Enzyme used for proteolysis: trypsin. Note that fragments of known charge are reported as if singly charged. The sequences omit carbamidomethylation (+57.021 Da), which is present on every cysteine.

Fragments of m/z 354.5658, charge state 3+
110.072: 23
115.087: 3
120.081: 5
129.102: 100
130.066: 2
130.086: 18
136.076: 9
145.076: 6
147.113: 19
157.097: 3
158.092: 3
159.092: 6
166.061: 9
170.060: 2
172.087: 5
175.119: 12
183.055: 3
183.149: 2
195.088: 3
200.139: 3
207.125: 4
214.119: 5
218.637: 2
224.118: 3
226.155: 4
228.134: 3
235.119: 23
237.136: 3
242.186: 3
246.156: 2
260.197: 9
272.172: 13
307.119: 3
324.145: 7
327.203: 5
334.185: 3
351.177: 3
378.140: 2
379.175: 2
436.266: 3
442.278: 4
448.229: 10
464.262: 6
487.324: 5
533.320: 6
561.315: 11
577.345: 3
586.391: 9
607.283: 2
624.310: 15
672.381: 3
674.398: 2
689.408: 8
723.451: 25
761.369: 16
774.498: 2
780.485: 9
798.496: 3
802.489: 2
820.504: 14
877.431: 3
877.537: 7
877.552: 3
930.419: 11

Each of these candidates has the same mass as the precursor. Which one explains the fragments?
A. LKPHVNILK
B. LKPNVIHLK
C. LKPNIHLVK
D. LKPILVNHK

Selected: A, LKPHVNILK. b and y ions matched to peaks: 9 for A, 6 for B, 4 for C and 4 for D.

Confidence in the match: 99%
Ion assignments:
147.113,y1
260.197,y2
487.324,y4
586.391,y5
723.451,y6
820.504,y7
242.186,b2
689.408,b6
802.489,b7
129.102,y1-H2O
130.086,y1-NH3
672.381,b6-NH3
774.498,a7
327.203,VNI internal
334.185,PHV internal
351.177,HVN internal
448.229,PHVN internal
464.262,HVNI internal
561.315,PHVNI internal
674.398,PHVNIL internal
110.072,imm(H)